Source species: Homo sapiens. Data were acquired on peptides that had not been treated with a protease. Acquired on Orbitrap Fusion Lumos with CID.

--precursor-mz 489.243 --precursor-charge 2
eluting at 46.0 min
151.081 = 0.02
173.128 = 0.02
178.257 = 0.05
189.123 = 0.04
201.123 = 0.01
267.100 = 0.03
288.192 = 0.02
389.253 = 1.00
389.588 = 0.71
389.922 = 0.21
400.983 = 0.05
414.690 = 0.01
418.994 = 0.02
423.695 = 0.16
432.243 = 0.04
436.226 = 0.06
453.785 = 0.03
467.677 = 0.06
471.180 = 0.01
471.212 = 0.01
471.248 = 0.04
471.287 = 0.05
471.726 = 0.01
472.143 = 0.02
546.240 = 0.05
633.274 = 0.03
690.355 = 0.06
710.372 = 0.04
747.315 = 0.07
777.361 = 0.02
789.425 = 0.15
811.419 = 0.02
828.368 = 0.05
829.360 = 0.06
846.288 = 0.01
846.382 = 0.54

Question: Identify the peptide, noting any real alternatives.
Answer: TVSEESNVL
Confidence: confident

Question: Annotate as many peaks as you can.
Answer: 846.382 is b8, 747.315 is b7, 829.360 is b8-NH3, 546.240 is b5, 828.368 is b8-H2O, 432.243 is y4, 633.274 is b6, 777.361 is y7, 173.128 is a2, 201.123 is b2

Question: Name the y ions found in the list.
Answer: y4 and y7.

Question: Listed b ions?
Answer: b2, b5, b6, b7 and b8.

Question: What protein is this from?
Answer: Elongation factor 2 (EEF2, P13639), residues 582 to 590.

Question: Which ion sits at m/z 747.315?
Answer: m/z: 747.315 | Ion: b7 | Description: the first 7 residues (TVSEESN), charge 1+